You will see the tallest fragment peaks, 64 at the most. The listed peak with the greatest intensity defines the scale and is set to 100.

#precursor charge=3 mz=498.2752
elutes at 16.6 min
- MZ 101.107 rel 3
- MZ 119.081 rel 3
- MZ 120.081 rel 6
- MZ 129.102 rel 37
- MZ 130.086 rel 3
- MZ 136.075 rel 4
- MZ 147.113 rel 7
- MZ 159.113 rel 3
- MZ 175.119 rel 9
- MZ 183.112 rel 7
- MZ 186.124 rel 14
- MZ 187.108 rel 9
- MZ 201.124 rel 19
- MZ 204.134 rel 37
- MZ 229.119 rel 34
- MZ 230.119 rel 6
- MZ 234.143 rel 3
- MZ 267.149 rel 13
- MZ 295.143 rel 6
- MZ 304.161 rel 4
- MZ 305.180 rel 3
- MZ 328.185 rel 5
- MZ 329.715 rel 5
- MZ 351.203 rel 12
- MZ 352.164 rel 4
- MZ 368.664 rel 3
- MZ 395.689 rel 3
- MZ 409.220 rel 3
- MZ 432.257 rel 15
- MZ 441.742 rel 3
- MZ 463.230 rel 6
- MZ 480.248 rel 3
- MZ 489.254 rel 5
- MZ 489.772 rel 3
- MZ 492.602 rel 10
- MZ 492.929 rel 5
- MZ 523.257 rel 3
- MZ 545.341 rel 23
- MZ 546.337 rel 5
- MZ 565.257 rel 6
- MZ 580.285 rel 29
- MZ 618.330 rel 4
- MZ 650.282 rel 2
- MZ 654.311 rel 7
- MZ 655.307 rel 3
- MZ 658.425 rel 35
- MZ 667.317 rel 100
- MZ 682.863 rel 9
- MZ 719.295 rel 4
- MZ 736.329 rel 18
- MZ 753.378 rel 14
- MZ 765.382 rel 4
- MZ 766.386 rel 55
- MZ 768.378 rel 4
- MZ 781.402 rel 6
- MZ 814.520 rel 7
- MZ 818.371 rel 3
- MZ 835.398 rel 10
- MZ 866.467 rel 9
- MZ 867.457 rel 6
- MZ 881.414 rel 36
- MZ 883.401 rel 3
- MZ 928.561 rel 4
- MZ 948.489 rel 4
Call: KGDTYNGVLLKER [confident, 99%]
PTMs: none; Chemical formula: C65H109N19O21; Precursor error: -0.5 ppm; Cleavages seen: 10 of 12; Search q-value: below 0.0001; Source protein: Outer membrane protein assembly complex, YaeT protein (Celly_1946, F0RD67); Residues: 319-331; Organism: Cellulophaga lytica; Residues whose order the peaks leave open: D3-Y5
Peak labels: y5 at 658.425, y4 at 545.341, b7 at 736.329, y3 at 432.257, b2 at 186.124, b8 at 835.398, parent-NH3(3+) at 492.602, y1 at 175.119, y12(2+) at 682.863, y7 at 814.520, b5 at 565.257, y5(2+) at 329.715, immonium Y at 136.075, y8 at 928.561, b7-NH3 at 719.295, y2 at 304.161, b9 at 948.489, b7(2+) at 368.664, b8-NH3 at 818.371, a1 at 101.107

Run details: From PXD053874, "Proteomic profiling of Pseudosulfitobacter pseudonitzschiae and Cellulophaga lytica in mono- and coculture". The study covers Cellulophaga lytica and Pseudosulfitobacter pseudonitzschiae. The sample: material: cells from agar colonies; medium: RMAR agar (1.2% agar). Digestion was done with trypsin. The instrument was Orbitrap Exploris 480, and the fragmentation method was HCD.